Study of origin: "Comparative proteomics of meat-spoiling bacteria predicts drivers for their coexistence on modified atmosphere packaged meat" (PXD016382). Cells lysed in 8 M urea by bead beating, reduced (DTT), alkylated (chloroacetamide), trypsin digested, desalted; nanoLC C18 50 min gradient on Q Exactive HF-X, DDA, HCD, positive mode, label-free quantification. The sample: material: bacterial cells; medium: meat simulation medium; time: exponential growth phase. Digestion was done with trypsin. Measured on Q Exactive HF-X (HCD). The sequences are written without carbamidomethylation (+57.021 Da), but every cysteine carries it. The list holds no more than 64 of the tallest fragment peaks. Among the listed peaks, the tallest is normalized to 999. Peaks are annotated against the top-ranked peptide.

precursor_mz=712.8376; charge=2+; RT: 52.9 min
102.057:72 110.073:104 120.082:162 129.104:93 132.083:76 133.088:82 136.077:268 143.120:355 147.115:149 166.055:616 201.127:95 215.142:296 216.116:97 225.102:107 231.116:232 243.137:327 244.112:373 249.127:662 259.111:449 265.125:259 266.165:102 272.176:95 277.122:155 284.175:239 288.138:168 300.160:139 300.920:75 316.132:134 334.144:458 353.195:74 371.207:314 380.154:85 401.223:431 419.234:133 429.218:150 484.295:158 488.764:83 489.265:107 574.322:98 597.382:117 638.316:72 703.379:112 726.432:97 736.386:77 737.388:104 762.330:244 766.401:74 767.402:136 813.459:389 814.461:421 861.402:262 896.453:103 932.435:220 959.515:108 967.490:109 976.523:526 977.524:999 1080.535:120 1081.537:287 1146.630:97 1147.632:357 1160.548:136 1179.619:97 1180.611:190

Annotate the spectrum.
{"y1": 166.055, "Imm-Y": 136.077, "b8": 861.402, "y2": 265.125, "b7": 762.330, "b9": 932.435, "Imm-F": 120.082, "b11": 1160.548, "Imm-H": 110.073, "y2-CH4SO": 201.127, "y3": 380.154, "y1-CH4SO": 102.057}

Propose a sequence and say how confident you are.
AHGFDYAVALDVM(ox) (prob. 0.99)

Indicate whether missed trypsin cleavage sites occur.
There are none.